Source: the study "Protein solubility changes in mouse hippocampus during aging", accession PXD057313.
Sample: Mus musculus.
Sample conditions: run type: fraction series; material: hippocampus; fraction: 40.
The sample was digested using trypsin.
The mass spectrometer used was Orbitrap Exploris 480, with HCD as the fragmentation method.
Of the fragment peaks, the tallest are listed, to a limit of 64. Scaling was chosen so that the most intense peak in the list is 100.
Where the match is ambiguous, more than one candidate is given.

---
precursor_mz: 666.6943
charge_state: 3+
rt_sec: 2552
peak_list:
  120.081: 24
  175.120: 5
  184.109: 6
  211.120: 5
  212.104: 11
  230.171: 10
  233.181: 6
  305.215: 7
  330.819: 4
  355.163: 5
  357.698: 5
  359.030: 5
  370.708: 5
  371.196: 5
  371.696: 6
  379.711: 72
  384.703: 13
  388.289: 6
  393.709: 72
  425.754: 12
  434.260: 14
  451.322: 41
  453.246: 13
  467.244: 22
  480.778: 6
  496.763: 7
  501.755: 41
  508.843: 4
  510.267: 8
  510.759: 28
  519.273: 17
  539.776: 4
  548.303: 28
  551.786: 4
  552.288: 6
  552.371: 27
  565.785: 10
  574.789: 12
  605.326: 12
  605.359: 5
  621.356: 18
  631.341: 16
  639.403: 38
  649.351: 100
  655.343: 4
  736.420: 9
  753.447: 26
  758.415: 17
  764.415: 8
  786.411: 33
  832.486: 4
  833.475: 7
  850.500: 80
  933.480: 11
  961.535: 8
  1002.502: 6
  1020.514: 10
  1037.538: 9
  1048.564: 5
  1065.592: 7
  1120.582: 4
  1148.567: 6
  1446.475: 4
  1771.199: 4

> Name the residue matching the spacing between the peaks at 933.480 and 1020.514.
They sit 87.034 apart, and that matches serine (S) (residue mass 87.032).

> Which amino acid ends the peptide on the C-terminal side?
It is lysine (K).

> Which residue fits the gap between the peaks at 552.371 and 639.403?
The spacing comes out at 87.032. That corresponds to serine (S), residue mass 87.032.

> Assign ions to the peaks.
451.322 y1; 552.371 y2; 639.403 y3; 753.447 y4; 850.500 y5; 425.754 y5(2+); 1065.592 y7; 434.260 b1; 548.303 b2; 649.351 b3; 786.411 b4; 393.709 b4(2+); 933.480 b5; 467.244 b5(2+); 1020.514 b6; 510.759 b6(2+); 1148.567 b7; 574.789 b7(2+); 736.420 y4-17; 832.486 y5-18; 833.475 y5-17; 961.535 y6-17; 480.778 y6-18(2+); 1048.564 y7-17; 631.341 b3-18; 384.703 b4-18(2+); 1002.502 b6-18; 501.755 b6-18(2+); 565.785 b7-18(2+); 621.356 a3; 758.415 a4; 1120.582 a7; 184.109 internal-PN-28; 212.104 internal-PN; 120.081 immonium F; 305.215 cleaved tag

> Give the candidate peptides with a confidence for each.
1. (tmtpro)-ENTHFSQPNSTK(tmtpro), probability 0.99

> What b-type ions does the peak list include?
b1, b2, b3, b4, b5, b6 and b7.

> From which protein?
Fragile X messenger ribonucleoprotein 1 (Fmr1, P35922), residues 360 to 371.